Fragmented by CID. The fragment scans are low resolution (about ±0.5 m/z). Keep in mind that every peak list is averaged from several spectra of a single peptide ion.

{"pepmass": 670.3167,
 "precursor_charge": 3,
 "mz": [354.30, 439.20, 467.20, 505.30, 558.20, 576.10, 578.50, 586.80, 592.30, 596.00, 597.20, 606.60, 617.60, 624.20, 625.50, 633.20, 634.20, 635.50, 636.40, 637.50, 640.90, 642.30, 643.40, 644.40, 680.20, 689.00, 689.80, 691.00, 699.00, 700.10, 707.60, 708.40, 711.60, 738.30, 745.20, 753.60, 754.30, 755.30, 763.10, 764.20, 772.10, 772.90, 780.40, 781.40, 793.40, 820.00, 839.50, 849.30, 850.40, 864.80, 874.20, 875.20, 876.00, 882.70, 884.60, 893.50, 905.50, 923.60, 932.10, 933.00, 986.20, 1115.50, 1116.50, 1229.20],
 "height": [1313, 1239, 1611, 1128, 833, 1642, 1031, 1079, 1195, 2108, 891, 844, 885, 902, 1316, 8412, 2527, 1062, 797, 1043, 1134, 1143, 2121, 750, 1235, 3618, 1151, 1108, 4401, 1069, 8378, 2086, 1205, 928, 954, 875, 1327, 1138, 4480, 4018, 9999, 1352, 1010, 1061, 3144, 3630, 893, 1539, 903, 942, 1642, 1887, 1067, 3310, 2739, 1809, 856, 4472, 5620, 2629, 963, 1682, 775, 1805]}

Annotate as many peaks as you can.
- y4, 505.30
- y5 +A, 576.10
- y6 +G, 633.20
- y7 +M[Oxidation], 780.40
- y12²⁺, 707.60
- y13²⁺ +E, 772.10
- b4, 467.20
- b5 +E, 596.00
- b8 +DKF, 986.20
- b9 +E, 1115.50
- b11²⁺ +NM[Oxidation], 689.00
- b15²⁺, 882.70
- b16²⁺ +V, 932.10
- b9²⁺ or y5-H2O, 558.20
- y6+i, 634.20
- b9+i, 1116.50

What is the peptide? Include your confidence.
E[Glu->pyro-Glu]IELEDKFENM[Oxidation]GAQMVK
Posterior probability: 0.99

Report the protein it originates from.
Chaperonin GroEL (groEL, P0A6F5), residues 59 to 75.